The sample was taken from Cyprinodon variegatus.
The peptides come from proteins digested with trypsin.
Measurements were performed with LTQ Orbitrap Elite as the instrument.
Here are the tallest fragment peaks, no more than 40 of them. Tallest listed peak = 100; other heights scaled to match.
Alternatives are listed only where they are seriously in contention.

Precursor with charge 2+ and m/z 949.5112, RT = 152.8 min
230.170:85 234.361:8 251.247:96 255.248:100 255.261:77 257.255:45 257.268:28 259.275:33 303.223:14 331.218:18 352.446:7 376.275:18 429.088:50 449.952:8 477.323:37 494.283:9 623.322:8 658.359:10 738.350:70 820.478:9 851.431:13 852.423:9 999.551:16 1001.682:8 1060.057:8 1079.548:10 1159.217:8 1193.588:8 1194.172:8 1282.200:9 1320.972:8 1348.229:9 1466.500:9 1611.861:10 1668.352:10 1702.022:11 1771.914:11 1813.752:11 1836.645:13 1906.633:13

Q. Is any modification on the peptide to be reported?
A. Affirmative: a TMT 6/10/11-plex tag on the N-terminus and a TMT 6/10/11-plex tag on K12.

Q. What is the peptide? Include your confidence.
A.
* [+229.1629]-TYEDLLDNLDTK[+229.1629], 0.99

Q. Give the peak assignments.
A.
ion	m/z
whole tag	230.170
b4	738.350
y2	477.323
y1	376.275
b1	331.218
a1	303.223
b5	851.431
b7	1079.548
b2	494.283
b8	1193.588
b3	623.322

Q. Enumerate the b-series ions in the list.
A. b1, b2, b3, b4, b5, b7 and b8.

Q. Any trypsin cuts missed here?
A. None.